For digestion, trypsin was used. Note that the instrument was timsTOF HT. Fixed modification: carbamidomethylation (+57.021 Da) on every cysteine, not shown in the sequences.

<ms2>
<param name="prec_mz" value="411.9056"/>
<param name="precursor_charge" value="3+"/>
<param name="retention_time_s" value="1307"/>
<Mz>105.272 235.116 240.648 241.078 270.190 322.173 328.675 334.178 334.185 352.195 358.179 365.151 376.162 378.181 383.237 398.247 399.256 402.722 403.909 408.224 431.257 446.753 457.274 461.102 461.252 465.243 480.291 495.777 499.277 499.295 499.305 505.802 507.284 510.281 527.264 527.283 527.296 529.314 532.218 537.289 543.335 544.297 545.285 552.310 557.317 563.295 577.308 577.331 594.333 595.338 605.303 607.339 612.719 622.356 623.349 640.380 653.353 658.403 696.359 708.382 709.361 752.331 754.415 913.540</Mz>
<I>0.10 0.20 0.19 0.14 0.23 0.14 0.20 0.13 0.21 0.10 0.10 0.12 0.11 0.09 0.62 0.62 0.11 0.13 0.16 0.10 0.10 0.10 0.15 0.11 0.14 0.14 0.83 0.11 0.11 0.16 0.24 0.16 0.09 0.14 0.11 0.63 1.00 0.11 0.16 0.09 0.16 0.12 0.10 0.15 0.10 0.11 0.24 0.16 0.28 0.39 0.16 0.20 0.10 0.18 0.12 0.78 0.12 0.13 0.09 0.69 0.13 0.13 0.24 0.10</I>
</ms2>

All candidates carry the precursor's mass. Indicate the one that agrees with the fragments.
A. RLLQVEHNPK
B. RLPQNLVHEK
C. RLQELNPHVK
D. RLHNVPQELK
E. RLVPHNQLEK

C, peptide RLQELNPHVK. Matched ions (b and y): 3 for A, 2 for B, 10 for C, 2 for D and 2 for E.

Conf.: 99%
Annotation: y3 (383.24) | y4 (480.29) | y4²⁺ (240.65) | y5 (594.33) | b2 (270.19) | b3 (398.25) | b4 (527.30) | b5 (640.38) | b6 (754.42) | b9²⁺ (544.30) | y5-NH3 (577.31) | b5-H2O (622.36) | b5-NH3 (623.35) | a4 (499.30) | internal-PH (235.12) | internal-PHV (334.19)